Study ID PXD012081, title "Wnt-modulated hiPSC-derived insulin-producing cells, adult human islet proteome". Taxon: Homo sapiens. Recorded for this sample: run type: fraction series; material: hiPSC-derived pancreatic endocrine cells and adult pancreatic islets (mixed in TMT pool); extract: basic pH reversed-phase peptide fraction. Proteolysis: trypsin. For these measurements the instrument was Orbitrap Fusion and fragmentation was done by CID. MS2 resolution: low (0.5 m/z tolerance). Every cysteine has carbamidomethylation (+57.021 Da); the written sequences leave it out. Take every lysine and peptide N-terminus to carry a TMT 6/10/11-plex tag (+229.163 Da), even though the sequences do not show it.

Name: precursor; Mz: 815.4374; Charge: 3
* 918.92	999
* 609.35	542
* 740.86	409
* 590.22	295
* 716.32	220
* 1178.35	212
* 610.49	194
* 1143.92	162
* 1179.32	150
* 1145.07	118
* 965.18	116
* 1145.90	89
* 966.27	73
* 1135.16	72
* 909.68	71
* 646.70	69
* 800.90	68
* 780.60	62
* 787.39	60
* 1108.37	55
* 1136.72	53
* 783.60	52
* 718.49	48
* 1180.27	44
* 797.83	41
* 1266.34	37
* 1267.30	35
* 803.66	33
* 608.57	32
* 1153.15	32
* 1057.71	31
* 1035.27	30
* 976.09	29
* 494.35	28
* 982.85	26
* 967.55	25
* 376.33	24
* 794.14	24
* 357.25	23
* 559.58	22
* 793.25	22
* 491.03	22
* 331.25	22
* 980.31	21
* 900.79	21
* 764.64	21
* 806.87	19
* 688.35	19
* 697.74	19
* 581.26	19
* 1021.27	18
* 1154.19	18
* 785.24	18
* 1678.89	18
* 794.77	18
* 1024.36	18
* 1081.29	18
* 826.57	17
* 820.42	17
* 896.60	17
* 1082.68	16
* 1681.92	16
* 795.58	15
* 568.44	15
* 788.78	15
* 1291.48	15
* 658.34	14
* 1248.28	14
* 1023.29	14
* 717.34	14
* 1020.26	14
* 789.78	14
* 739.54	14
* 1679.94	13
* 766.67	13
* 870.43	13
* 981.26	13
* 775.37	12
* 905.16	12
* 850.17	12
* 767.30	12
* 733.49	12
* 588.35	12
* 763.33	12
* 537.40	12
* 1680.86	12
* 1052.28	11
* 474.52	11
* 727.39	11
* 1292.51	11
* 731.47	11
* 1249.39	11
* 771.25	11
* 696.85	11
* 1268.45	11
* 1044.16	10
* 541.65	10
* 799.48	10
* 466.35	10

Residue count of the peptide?
16 amino acid residues.

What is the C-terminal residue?
K = lysine.

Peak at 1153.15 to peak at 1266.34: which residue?
Delta = 113.19; match: leucine or isoleucine (L/I) (residue mass 113.08).

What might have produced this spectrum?
TYDPSGDSTLPTCSKK, probability 99%

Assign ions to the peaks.
331.25 (b1) | 590.22 (y6^2) | 609.35 (b3) | 610.49 (b3 iso1) | 716.32 (y2-NH3) | 717.34 (y2-NH3 iso1) | 740.86 (y9^2) | 793.25 (b5) | 797.83 (y10^2) | 803.66 (b13-H2O^2) | 918.92 (y13^2) | 965.18 (b7) | 966.27 (b7 iso1) | 976.09 (y14^2) | 980.31 (y4) | 981.26 (y4 iso1) | 1057.71 (y15^2) | 1153.15 (b9) | 1154.19 (b9 iso1) | 1178.35 (y6) | 1179.32 (y6 iso1) | 1266.34 (b10) | 1267.30 (b10 iso1)

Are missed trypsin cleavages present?
Yes; the enzyme missed 1, after K15.

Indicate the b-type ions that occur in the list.
b1, b3, b5, b7, b9 and b10.